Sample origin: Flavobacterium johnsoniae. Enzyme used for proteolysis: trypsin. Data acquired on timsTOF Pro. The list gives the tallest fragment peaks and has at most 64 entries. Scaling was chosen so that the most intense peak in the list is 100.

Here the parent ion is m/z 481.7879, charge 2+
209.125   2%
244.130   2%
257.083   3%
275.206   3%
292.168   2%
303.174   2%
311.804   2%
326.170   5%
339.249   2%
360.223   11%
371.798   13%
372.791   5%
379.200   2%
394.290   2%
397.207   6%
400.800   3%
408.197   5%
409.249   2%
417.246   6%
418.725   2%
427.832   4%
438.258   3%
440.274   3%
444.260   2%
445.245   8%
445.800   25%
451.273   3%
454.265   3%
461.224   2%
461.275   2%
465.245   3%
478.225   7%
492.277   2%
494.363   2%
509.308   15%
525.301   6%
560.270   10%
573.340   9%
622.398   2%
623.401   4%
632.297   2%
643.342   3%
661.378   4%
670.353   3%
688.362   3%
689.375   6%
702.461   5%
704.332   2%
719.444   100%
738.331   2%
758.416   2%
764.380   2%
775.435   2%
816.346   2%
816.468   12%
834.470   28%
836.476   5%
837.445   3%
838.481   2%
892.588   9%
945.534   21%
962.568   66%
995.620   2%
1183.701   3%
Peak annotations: 275.206 y2; 509.308 y4; 622.398 y5; 719.444 y6; 360.223 y6(2+); 834.470 y7; 244.130 b2; 454.265 b4; 525.301 b5; 688.362 b6; 816.468 b7; 492.277 y4-NH3; 670.353 b6-H2O; 962.568 p; 326.170 DPI internal; 397.207 DPIA internal; 445.245 PIAY internal; 573.340 PIAYK internal
Call: KDPIAYKK
Confidence: 99%
Formula: C45H75N11O12
Error: +1.6 ppm
Intensity explained: 59%
Bonds covered: 7 of 7
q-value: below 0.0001
From protein: DUF3857 domain-containing protein (SAMN05444388_101365, A0A1M5GDM5)
Location: 195-202
Species: Flavobacterium johnsoniae
Observed mass: 961.561 Da